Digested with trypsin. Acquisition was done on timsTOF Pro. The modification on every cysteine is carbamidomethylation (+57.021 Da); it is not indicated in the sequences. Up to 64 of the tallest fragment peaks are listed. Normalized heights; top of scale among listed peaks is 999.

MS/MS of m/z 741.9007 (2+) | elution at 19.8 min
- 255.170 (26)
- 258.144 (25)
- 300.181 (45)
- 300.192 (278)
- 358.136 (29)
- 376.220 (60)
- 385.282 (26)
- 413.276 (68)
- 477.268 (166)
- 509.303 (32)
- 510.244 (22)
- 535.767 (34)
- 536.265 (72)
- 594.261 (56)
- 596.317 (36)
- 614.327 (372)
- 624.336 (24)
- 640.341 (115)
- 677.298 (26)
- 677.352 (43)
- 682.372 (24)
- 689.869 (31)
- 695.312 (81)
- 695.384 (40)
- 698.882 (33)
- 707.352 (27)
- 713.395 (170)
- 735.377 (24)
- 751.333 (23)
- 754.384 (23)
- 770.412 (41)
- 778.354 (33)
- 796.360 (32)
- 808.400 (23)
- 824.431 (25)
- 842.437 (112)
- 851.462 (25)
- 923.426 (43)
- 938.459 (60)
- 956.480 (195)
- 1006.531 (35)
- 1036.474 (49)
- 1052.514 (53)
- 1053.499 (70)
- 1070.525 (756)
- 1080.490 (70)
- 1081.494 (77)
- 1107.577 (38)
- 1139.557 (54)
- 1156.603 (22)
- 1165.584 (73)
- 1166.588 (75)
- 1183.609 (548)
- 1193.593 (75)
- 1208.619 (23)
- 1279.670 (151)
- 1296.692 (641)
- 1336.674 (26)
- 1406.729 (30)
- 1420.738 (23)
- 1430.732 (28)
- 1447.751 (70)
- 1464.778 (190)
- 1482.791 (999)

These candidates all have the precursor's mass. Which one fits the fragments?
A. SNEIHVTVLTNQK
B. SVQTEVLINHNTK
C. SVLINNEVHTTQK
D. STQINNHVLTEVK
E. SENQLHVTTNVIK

Select C (SVLINNEVHTTQK). Number of matched b and y ions: 2 for A, 2 for B, 16 for C, 1 for D and 2 for E.

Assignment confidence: 99%
Interpreted peaks: [(258.144, "y2-NH3"), (300.192, "b3"), (358.136, "internal NNE"), (376.220, "y3"), (385.282, "a4"), (413.276, "b4"), (477.268, "y4"), (509.303, "b5-H2O"), (535.767, "y9^2"), (596.317, "y5-H2O"), (614.327, "y5"), (624.336, "b6-NH3"), (640.341, "y11-NH3^2"), (689.869, "y12-NH3^2"), (695.384, "y6-H2O"), (713.395, "y6"), (770.412, "b7"), (824.431, "y7-H2O"), (842.437, "y7"), (851.462, "b8-H2O"), (956.480, "y8"), (1006.531, "b9"), (1052.514, "y9-H2O"), (1053.499, "y9-NH3"), (1070.525, "y9"), (1107.577, "b10"), (1166.588, "y10-NH3"), (1183.609, "y10"), (1208.619, "b11"), (1279.670, "y11-NH3"), (1296.692, "y11"), (1482.791, "p")]